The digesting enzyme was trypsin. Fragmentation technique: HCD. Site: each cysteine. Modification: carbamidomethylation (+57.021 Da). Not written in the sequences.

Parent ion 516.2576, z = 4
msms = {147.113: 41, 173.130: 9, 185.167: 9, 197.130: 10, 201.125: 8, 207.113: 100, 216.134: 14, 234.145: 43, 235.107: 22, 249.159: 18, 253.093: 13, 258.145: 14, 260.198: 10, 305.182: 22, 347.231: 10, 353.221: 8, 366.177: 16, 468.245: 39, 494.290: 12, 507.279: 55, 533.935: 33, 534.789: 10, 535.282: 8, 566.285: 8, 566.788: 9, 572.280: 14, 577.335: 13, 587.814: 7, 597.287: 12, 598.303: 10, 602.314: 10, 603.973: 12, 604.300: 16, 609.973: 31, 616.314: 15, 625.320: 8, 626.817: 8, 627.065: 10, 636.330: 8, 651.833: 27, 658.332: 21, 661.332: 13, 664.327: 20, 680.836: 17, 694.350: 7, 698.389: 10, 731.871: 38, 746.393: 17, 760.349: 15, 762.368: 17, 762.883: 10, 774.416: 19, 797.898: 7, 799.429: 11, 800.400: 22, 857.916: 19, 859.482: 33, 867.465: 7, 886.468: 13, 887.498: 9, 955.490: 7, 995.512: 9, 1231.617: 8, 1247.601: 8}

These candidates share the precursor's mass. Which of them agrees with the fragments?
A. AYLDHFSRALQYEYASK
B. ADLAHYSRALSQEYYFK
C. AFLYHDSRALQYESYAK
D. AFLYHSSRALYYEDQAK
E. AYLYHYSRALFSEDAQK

A; AYLDHFSRALQYEYASK. How many b and y ions match? 16 for A, 2 for B, 9 for C, 2 for D and 6 for E.

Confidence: very high
Peak labels: y1 = 147.113, a2 = 207.113, y2-H2O = 216.134, y2 = 234.145, b2 = 235.107, int. DH = 253.093, y3 = 305.182, int. LDH = 366.177, y4 = 468.245, y13^3 = 533.935, y14^3 = 572.280, y5 = 597.287, y15^3 = 609.973, b11^2 = 651.833, y11^2 = 658.332, y16^3 = 664.327, y12^2 = 731.871, y6 = 760.349, y13^2 = 800.400, y14^2 = 857.916